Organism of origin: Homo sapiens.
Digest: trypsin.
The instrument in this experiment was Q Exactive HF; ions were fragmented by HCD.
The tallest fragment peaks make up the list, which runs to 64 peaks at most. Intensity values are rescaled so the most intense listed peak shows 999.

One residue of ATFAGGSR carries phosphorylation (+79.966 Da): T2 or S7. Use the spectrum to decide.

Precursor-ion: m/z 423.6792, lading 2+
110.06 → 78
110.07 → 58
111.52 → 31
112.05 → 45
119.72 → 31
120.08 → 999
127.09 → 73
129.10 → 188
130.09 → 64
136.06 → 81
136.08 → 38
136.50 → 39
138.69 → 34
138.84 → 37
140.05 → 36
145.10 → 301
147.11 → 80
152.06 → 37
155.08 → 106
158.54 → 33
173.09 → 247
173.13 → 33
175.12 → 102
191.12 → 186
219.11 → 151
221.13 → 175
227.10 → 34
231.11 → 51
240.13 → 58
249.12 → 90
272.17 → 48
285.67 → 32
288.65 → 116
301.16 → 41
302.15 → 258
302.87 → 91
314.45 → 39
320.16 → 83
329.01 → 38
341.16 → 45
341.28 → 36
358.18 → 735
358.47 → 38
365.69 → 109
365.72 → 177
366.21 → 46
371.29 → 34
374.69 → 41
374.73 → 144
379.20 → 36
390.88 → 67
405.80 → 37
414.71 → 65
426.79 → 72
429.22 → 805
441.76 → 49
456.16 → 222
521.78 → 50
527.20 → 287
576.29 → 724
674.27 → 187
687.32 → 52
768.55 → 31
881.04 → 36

Checked against b2+ at 173.09, y4+ at 456.16 and y5+ at 527.20: S7 fits, no fit for T2. The peptide is ATFAGGS[Phospho]R; the site is S7.

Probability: 0.99
Assignments: y1+ = 175.12, y4+ = 456.16, y5+ = 527.20, y6+ = 674.27, b2+ = 173.09, b3+ = 320.16, y3-H3PO4+ = 301.16, y4-H3PO4+ = 358.18, y5-H3PO4+ = 429.22, y6-H3PO4+ = 576.29, y6-H3PO4++ = 288.65, b2-H2O+ = 155.08, b3-H2O+ = 302.15, a2+ = 145.10, internal FA-CO = 191.12, internal FA = 219.11, internal TF-CO = 221.13, internal TF-H2O = 231.11, internal TF = 249.12, immonium F = 120.08